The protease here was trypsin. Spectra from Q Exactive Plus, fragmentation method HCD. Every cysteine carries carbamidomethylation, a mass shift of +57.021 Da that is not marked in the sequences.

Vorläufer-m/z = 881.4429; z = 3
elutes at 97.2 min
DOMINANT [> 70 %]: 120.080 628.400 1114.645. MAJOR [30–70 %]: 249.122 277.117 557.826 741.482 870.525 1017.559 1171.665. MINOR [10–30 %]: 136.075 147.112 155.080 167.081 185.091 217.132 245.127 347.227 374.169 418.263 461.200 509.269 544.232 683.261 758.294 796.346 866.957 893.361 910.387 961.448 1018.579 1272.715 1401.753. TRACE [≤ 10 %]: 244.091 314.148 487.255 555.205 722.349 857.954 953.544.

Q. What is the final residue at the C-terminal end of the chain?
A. Lysine, written K.

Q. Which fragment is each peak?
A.
imm F: 120.080
imm Y: 136.075
y(1): 147.112
GP internal: 155.080
PS-18 internal: 167.081
PS internal: 185.091
PF-28 internal: 217.132
DGA internal: 244.091
PF internal: 245.127
a(2): 249.122
b(2): 277.117
y(3): 347.227
PFE internal: 374.169
y(4): 418.263
PSFE internal: 461.200
PFEL internal: 487.255
b(4): 555.205
y(10)^2+: 557.826
y(6): 628.400
b(6): 683.261
y(7): 741.482
b(7): 796.346
y(16)-18^2+: 857.954
y(16)^2+: 866.957
y(8): 870.525
b(8)-17: 893.361
b(8): 910.387
y(10): 1114.645
y(11): 1171.665
y(12): 1272.715
y(13): 1401.753

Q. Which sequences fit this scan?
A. FEYDGALNPSFETGPFELPIASIK
Reliability: firm
Next best: n/a

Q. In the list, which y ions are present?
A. y1, y3, y4, y6, y7, y8, y10, y11, y12, y13 and y16.